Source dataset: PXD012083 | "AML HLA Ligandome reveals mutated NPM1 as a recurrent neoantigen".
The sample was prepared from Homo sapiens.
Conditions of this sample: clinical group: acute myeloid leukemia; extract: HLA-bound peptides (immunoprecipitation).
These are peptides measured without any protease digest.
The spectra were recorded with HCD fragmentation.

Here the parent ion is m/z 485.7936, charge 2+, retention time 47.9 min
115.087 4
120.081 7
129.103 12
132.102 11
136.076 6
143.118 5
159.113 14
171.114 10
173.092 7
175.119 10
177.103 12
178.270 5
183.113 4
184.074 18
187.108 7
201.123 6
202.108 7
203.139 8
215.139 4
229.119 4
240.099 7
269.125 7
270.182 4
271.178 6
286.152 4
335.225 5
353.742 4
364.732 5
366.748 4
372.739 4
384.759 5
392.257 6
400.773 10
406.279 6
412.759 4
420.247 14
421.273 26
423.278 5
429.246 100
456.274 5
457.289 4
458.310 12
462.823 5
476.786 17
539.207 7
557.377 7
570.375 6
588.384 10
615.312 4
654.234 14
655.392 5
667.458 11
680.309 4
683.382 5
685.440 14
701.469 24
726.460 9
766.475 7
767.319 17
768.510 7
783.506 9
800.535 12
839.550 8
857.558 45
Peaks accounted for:
  132.102 y1
  458.310 y4
  557.377 y5
  685.440 y6
  421.273 y7 2+
  286.152 b2
  683.382 b6
  420.247 b7 2+
  271.178 y2-NH3
  412.759 y7-NH3 2+
  269.125 b2-NH3
  655.392 a6
  476.786 p-H2O 2+
Suggested sequence: ERQVGLRL
Posterior probability: 0.99
Mods: none; Elemental formula: C41H75N15O12; Calculated monoisotopic mass: 969.5720 Da; Precursor error: +0.7 ppm; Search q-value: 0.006; From protein: Ribosome biogenesis protein BOP1 (BOP1, Q14137); Location: 522-529; Neutral mass: 969.573 Da